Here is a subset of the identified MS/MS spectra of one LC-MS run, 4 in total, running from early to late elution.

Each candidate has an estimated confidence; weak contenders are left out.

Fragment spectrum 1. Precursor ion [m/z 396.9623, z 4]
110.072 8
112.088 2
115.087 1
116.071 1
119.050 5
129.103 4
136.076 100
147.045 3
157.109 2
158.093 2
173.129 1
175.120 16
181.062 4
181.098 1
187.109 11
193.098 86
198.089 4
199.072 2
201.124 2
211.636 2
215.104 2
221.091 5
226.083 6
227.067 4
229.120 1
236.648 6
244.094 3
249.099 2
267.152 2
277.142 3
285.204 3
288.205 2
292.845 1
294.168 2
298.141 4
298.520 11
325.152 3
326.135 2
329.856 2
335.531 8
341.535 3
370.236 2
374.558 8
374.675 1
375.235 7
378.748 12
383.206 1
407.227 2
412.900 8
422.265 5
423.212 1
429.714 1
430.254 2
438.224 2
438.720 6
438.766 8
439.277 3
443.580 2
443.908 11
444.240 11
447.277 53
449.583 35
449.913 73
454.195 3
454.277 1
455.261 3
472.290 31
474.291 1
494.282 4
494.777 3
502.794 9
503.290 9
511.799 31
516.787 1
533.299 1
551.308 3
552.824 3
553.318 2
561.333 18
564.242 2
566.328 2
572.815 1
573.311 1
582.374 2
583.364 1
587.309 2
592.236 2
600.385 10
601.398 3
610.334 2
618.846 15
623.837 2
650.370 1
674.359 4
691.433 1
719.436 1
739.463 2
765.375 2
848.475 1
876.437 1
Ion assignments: 110.072 is immonium H; 112.088 is immonium R-NH3; 136.076 is immonium Y; 157.109 is y1-H2O; 158.093 is y1-NH3; 173.129 is SI-CO internal; 175.120 is y1; 187.109 is DV-CO internal; 193.098 is a2; 201.124 is SI internal; 215.104 is DV internal; 221.091 is b2; 229.120 is VE internal; 236.648 is y4(2+); 244.094 is QD internal; 285.204 is RK internal; 288.205 is y2; 294.168 is HR internal; 298.520 is y7(3+); 341.535 is y8(3+); 370.236 is y6-NH3(2+); 374.558 is y9(3+); 375.235 is y3; 378.748 is y6(2+); 412.900 is y10(3+); 422.265 is HRK internal; 423.212 is EHR internal; 438.766 is y7-NH3(2+); 447.277 is y7(2+); 454.277 is y4-H2O; 455.261 is y4-NH3; 472.290 is y4; 502.794 is y8-H2O(2+); 503.290 is y8-NH3(2+); 511.799 is y8(2+); 551.308 is EHRK internal; 552.824 is y9-NH3(2+); 561.333 is y9(2+); 582.374 is y5-H2O; 583.364 is y5-NH3; 600.385 is y5; 610.334 is y10-NH3(2+); 618.846 is y10(2+); 674.359 is y11-NH3(2+); 739.463 is y6-NH3
Best match: GYQDVEHRKPSIR, 99%

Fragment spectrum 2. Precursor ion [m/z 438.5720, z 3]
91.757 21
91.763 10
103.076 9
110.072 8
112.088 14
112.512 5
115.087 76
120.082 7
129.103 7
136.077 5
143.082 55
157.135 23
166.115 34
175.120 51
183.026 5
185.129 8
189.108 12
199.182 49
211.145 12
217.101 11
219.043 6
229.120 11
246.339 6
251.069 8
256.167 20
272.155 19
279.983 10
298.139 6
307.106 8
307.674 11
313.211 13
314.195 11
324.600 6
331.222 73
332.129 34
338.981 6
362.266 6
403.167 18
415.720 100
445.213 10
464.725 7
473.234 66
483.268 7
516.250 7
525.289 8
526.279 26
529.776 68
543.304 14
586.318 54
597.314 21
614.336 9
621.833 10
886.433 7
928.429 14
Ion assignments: 112.088 is immonium R-NH3; 115.087 is a2; 143.082 is b2; 157.135 is AL-CO internal; 166.115 is y2(2+); 175.120 is y1; 185.129 is AL internal; 189.108 is CL-CO internal; 217.101 is CL internal; 219.043 is DC internal; 229.120 is ID internal; 256.167 is b3; 272.155 is y4(2+); 307.674 is y5(2+); 313.211 is y2-H2O; 314.195 is y2-NH3; 331.222 is y2; 332.129 is IDC internal; 403.167 is DCLA internal; 415.720 is y7(2+); 445.213 is LIDC internal; 464.725 is y8-NH3(2+); 473.234 is y8(2+); 525.289 is y4-H2O; 526.279 is y4-NH3; 529.776 is y9(2+); 543.304 is y4; 586.318 is y10(2+); 597.314 is y5-NH3; 614.336 is y5; 621.833 is y11(2+); 928.429 is y8-NH3
Best match: AALIDCLAPDRR, 99%

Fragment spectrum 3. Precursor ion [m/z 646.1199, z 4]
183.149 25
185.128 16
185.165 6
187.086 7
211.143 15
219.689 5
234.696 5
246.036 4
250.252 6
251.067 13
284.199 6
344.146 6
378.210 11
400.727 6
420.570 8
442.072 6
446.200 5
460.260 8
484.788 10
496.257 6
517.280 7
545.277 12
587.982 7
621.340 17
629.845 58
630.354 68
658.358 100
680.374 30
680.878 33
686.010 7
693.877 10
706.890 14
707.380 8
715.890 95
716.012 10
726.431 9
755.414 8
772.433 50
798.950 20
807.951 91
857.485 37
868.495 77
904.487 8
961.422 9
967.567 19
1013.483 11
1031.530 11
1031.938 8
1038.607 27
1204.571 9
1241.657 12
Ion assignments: 183.149 is LP-CO internal; 185.128 is AI internal; 211.143 is LP internal; 284.199 is LVA internal; 378.210 is b7(2+); 446.200 is b4; 460.260 is y7(2+); 517.280 is a5; 545.277 is b5; 621.340 is y10-NH3(2+); 629.845 is y10(2+); 658.358 is b6; 680.374 is y11(2+); 680.878 is y11(2+) M+1; 706.890 is y12-H2O(2+); 707.380 is y12-NH3(2+); 715.890 is y12(2+); 755.414 is b7; 772.433 is y13(2+); 798.950 is y14-H2O(2+); 807.951 is y14(2+); 857.485 is y15(2+); 868.495 is b8; 967.567 is b9; 1031.530 is y8-NH3; 1038.607 is b10; 1241.657 is y10-NH3
Best match: KCDVVLPLVAIATPIEYTRNPLR, 99%

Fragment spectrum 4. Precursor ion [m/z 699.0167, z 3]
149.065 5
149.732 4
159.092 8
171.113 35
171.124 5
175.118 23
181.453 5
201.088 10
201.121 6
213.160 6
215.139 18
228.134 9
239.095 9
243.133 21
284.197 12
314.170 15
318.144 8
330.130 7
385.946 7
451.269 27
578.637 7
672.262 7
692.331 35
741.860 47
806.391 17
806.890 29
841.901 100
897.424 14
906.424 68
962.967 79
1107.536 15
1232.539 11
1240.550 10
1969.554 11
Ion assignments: 171.113 is b2; 175.118 is y1; 201.088 is EA internal; 213.160 is VL internal; 215.139 is LE-CO internal; 228.134 is VQ internal; 243.133 is LE internal; 284.197 is b3; 314.170 is LEA internal; 330.130 is EAE internal; 451.269 is y3; 692.331 is y11(2+); 741.860 is y12(2+); 806.391 is y13(2+); 806.890 is y13(2+) M+1; 841.901 is y14(2+); 897.424 is y15-H2O(2+); 906.424 is y15(2+); 962.967 is y16(2+); 1107.536 is y9-NH3
Best match: AVLEAEVQMCGELRDYLR, 90%

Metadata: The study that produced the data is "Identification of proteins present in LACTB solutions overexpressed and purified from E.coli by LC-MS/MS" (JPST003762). Origin (species): Escherichia coli. The study tests whether the mitochondrial protein LACTB is a mammalian D-aspartyl endopeptidase. Wild-type LACTB and a catalytically inactive S164A mutant were overexpressed in and purified from E. coli, and the proteins in each purified solution were identified by proteomics to rule out contaminating proteins that could explain the activity difference. Recorded for this sample: material: purified recombinant LACTB protein solution; genotype: LACTB S164A mutant (catalytic serine removed). Digestion: trypsin. These are HCD spectra acquired on Q Exactive.